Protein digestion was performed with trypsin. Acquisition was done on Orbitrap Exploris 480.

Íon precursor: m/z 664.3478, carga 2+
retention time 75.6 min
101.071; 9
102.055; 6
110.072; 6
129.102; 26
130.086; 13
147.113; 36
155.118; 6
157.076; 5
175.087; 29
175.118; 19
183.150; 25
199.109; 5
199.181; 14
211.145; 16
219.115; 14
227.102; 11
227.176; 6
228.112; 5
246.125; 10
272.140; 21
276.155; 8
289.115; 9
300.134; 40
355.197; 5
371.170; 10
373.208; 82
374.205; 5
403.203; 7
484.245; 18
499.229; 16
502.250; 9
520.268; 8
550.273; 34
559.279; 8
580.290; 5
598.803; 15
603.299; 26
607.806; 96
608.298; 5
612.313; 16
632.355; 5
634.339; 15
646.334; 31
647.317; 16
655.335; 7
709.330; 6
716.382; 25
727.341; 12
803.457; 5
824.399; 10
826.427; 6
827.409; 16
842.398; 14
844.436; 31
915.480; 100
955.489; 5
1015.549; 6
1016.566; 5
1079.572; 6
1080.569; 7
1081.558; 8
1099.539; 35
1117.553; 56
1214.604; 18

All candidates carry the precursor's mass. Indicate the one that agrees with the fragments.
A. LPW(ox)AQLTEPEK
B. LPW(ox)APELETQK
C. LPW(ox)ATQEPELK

A - LPW(ox)AQLTEPEK.

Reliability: 0.90
Peak annotations: {"101.07": "imm. Q", "102.06": "imm. E", "129.10": "y1-H2O", "130.09": "y1-NH3", "147.11": "y1", "183.15": "a2", "199.11": "internal EP-CO", "211.15": "b2", "227.10": "internal EP", "272.14": "internal PW(ox)-CO", "276.16": "y2", "300.13": "internal PW(ox)", "355.20": "y3-H2O", "371.17": "internal PW(ox)A", "373.21": "y3", "484.25": "y4-H2O", "499.23": "internal PW(ox)AQ", "502.25": "y4", "550.27": "y9-H2O 2+", "559.28": "y9 2+", "598.80": "y10-H2O 2+", "603.30": "y5", "607.81": "y10 2+", "612.31": "b5", "716.38": "y6", "826.43": "y7-H2O", "827.41": "y7-NH3", "844.44": "y7", "915.48": "y8", "955.49": "b8", "1099.54": "y9-H2O", "1117.55": "y9", "1214.60": "y10"}